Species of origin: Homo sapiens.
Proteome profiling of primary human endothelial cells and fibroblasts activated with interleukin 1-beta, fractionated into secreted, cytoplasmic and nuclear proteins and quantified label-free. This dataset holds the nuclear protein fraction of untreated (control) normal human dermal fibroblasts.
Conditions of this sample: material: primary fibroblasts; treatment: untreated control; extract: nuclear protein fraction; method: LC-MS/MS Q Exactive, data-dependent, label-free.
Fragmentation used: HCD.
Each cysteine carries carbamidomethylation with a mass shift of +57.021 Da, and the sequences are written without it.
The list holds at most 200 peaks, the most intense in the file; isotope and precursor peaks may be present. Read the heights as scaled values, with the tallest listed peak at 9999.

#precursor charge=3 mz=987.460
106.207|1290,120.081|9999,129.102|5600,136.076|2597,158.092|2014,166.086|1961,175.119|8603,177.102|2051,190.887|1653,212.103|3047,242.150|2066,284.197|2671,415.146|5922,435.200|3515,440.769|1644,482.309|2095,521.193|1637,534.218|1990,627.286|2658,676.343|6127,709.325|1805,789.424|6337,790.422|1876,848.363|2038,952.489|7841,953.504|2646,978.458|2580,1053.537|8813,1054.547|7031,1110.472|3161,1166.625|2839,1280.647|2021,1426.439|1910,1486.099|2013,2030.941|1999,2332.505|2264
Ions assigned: immonium F at 120.081, immonium Y at 136.076, y1-NH3 at 158.092, y1 at 175.119, int. PN at 212.103, int. LQ at 242.150, b4 at 415.146, y3 at 435.200, y5 at 676.343, y6 at 789.424, y6 13C at 790.422, b8 at 848.363, y7 at 952.489, y8 at 1053.537, y8 13C at 1054.547, b10 at 1110.472, y9 at 1166.625, y10 at 1280.647
Potential peptides:
* PSDDTKGFFDPNTEENLTYLQLMER (good, 90%)
PTMs: none | Monoisotopic mass: 2959.3546 Da | Explained intensity: 68% | Precursor neutral mass: 2959.358 Da | Residues whose order the peaks leave open: P1-D4, T5-F8, F9-D10, P11-E15, Q21-L22, M23-E24